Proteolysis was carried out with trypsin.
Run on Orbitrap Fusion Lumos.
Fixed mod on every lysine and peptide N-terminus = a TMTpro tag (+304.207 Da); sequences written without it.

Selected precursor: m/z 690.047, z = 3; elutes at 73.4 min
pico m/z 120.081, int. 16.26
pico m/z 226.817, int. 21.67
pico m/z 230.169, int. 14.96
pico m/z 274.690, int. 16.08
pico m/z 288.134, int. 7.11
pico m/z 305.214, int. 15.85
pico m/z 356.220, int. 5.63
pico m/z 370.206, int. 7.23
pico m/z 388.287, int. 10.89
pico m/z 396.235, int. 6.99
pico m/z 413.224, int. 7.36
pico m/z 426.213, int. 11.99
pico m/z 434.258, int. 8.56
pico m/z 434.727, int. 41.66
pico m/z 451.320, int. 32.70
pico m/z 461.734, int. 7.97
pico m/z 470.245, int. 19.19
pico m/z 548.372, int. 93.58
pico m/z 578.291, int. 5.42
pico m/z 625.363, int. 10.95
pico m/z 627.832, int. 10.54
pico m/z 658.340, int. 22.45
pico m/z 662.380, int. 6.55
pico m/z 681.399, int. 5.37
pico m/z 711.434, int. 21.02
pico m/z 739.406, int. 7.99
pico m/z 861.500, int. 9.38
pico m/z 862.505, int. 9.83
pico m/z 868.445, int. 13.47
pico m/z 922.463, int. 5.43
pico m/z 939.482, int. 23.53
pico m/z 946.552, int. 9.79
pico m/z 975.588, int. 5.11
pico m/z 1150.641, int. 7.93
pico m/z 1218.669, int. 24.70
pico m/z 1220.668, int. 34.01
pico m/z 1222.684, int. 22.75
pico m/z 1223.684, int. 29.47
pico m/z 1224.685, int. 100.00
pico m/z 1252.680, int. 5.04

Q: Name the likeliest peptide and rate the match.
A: {"RYN[+0.9840]EAFSAIYPK": "85%", "another sequence or form": "15%"}

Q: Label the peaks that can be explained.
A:
m/z 451.320: y(1)+
m/z 548.372: y(2)+
m/z 274.690: y(2)++
m/z 711.434: y(3)+
m/z 356.220: y(3)++
m/z 739.406: b(3)+
m/z 370.206: b(3)++
m/z 868.445: b(4)+
m/z 434.727: b(4)++
m/z 939.482: b(5)+
m/z 470.245: b(5)++
m/z 426.213: b(4)-NH3++
m/z 922.463: b(5)-NH3+
m/z 461.734: b(5)-NH3++
m/z 578.291: b(7)-H2O++
m/z 120.081: immonium F
m/z 305.214: tag ion

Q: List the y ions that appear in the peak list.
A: y1, y2 and y3.